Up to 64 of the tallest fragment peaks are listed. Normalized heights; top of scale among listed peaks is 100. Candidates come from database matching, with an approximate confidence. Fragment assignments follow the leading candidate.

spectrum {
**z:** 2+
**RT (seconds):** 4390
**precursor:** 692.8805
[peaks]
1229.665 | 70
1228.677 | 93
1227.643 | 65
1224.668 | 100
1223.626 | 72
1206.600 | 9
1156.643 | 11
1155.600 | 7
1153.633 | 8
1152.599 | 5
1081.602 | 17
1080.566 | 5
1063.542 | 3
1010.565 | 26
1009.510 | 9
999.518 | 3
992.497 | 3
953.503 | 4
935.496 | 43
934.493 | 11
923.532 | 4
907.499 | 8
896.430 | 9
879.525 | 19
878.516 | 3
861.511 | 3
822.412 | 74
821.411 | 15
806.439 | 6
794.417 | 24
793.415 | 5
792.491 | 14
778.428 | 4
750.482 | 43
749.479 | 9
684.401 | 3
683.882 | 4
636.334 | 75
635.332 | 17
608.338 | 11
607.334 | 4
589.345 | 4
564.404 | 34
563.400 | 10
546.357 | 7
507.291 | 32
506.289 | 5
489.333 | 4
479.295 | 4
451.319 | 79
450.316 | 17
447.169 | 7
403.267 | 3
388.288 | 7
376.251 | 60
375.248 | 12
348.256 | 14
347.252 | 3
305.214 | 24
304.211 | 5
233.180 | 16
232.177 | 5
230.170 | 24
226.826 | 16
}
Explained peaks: y8 896.43 | y9 +L 1009.51 | b1 +[TMTpro]-A 376.25 | b2 +L 489.33 | b3 +G 546.36 | b5 +FV 792.49 | b6 +M 923.53 | b8 +AS 1081.60 | a1 348.26 | precursor-H2O++ 683.88 | intact tag 305.21
Putative IDs:
* [TMTpro]-ALGFVMASER | highly likely
Chemical formula: C55[13C]7H102N14[15N]2O17S; Calculated mass: 1383.7505 Da; Precursor mass error: -2.9 ppm; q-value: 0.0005; Protein match: Penicillin G acylase (Bd2313, Q6MKS0); Location: 44-53

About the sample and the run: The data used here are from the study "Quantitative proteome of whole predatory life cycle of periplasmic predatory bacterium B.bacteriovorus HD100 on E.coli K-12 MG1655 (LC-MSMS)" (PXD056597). Sample species: Bdellovibrio bacteriovorus HD100. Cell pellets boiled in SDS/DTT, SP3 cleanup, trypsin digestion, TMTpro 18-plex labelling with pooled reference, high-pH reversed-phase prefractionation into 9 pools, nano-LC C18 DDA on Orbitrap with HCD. Experimental condition: strain: HD100 and K-12 MG1655; material: cell pellet; genotype: wild type; medium: Ca/HEPES buffer. Digested with trypsin. Data acquired on Orbitrap Fusion Lumos.